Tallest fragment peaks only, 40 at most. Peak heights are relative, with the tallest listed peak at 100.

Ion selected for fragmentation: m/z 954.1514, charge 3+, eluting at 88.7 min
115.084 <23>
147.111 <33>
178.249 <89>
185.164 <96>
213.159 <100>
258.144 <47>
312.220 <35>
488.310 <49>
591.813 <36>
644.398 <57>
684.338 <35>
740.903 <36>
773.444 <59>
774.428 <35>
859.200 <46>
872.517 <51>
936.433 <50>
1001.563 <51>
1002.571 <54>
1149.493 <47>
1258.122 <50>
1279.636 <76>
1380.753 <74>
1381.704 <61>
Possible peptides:
1) IVVM(+15.99)GNTHTVNANLTDYEVEGVLVEK: 90%
Calculated monoisotopic mass: 2859.4324 Da
Mass error: -0.0 ppm
Intensity explained: 55%
Bond coverage: 9 of 25
Order not fixed by the main ion series: I1-V2, V3-N13, L14-T15, D16-Y17, G21-V22, L23-E25
Annotated peaks:
147.11	y1
185.16	a2
213.16	b2
258.14	y2-H2O
488.31	y4
644.40	y6
684.34	b13++
773.44	y7
872.52	y8
1001.56	y9
1002.57	y9 13C
1279.64	y11

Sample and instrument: Sample details: organism: Saccharomyces cerevisiae. The digest was prepared with trypsin. Tandem mass spectra were obtained by HCD.